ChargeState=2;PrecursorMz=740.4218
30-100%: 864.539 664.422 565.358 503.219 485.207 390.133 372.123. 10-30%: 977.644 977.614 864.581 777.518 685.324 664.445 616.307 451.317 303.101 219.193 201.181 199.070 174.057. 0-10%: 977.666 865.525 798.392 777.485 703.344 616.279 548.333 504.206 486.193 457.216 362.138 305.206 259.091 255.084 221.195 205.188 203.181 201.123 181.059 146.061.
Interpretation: (ac)-MESLISLVNK(itraq8) (high, 99%)
Molecular formula: C58[13C]7H114N15[15N]O20S | Calculated monoisotopic mass: 1478.8321 Da | Precursor error: -2.1 ppm | Bonds covered: 9 of 9 | Measured neutral mass: 1478.829 Da
Annotated peaks: a1 at 146.061, b1 at 174.057, internal-SL at 201.123, b2 at 303.101, a3 at 362.138, b3-18 at 372.123, b3 at 390.133, y1 at 451.317, b4-18 at 485.207, b4 at 503.219, y2-17 at 548.333, y2 at 565.358, b5 at 616.307, y3 at 664.422, b6-18 at 685.324, b6 at 703.344, y4 at 777.518, b7-18 at 798.392, y5 at 864.539, y6 at 977.644

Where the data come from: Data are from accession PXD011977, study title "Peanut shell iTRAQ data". The sample analysed here came from Arachis hypogaea. Sample conditions: run type: fraction series; material: shell; extract: high-pH reversed-phase peptide fraction; itraq channels: mixed treatment conditions. Proteins were cut into peptides with trypsin. Instrument used: TripleTOF 5600.